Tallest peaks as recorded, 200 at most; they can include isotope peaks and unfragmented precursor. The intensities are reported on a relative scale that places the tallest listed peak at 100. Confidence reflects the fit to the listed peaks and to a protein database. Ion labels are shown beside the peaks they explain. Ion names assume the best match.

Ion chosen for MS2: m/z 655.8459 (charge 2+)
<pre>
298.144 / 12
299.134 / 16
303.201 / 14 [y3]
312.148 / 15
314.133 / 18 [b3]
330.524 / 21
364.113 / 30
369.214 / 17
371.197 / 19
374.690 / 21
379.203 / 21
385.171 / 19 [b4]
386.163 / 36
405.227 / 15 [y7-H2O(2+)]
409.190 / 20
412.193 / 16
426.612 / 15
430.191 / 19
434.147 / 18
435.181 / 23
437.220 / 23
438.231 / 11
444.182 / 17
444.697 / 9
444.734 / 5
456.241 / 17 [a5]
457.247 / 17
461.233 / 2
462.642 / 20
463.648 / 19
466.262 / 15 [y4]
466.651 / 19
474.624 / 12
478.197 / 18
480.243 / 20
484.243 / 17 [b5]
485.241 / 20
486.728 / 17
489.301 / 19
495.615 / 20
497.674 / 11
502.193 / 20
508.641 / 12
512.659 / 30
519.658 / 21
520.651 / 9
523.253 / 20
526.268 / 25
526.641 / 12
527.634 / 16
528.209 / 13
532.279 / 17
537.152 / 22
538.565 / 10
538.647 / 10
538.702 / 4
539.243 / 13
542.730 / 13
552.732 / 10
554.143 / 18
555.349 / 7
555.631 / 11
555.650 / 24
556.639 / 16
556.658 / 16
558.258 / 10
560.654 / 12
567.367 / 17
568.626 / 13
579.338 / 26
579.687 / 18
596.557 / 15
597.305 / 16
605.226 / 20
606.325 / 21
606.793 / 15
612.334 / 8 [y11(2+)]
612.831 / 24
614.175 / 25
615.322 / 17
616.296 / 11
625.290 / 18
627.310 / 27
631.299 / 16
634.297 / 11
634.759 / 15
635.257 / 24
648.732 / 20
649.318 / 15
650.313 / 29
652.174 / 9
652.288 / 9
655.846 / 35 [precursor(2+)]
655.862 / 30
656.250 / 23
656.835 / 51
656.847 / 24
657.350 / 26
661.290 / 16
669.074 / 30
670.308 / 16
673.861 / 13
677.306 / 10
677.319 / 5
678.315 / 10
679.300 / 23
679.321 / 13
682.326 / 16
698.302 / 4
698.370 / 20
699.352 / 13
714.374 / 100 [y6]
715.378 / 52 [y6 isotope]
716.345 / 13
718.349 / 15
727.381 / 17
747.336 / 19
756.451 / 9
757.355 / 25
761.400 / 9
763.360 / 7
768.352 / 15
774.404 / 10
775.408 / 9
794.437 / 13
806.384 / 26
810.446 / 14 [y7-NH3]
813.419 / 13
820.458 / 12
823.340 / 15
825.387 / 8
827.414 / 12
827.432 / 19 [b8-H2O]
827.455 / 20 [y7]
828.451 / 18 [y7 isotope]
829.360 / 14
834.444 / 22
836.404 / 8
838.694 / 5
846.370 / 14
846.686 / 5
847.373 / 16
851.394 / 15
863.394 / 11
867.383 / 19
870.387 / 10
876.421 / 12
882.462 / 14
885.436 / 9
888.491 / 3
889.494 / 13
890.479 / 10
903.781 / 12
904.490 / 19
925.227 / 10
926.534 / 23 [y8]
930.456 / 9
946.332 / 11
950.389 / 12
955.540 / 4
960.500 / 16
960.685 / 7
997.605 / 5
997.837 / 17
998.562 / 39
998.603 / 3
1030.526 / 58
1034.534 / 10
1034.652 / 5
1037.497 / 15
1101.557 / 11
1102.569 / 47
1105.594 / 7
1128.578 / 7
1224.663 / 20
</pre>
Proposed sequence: SPEAVLFTYVGK [70%]
Precursor neutral mass: 1309.677 Da

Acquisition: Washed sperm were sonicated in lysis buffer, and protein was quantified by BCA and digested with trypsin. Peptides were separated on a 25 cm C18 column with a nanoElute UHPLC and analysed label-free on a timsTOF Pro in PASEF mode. Experimental condition: organism: Macaca fascicularis; material: sperm. The proteins underwent trypsin digestion. Instrument: timsTOF Pro.